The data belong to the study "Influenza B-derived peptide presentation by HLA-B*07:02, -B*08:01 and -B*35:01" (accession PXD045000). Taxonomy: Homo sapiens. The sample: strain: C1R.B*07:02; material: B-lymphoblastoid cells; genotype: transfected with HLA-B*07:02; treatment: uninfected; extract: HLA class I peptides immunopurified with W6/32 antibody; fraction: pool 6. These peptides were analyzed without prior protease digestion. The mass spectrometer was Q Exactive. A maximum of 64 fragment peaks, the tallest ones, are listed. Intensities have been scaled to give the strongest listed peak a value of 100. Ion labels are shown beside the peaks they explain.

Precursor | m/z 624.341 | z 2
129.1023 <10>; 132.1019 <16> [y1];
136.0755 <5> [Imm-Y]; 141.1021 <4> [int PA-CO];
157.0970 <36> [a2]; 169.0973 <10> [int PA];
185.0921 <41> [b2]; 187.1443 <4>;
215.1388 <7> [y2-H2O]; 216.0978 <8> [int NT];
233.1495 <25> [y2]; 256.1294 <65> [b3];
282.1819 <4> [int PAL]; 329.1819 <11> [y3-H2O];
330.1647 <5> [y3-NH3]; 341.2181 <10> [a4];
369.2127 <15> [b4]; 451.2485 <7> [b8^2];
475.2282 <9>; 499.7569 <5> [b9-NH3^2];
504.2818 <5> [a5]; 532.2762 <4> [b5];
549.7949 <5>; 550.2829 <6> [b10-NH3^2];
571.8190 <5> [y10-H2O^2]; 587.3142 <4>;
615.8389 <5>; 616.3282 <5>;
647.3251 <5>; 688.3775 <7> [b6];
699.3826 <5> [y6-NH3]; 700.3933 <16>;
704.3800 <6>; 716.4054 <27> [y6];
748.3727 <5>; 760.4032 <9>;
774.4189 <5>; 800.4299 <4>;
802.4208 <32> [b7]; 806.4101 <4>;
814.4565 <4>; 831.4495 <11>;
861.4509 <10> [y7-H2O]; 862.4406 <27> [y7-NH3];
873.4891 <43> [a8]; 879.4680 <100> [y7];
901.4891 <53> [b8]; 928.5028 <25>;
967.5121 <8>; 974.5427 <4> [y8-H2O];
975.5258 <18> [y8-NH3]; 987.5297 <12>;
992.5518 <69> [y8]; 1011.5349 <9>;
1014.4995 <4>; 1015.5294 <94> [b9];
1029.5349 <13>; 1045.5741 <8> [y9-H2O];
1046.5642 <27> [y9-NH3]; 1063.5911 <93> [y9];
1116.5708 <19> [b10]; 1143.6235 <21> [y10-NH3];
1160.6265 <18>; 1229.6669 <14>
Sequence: SPALYRNVNTL [confident]
Monoisotopic mass: 1246.6670 Da
Backbone bonds with an ion: 9 of 10
From protein: Cell division cycle-associated protein 2 (CDCA2, Q69YH5)
Precursor neutral mass: 1246.667 Da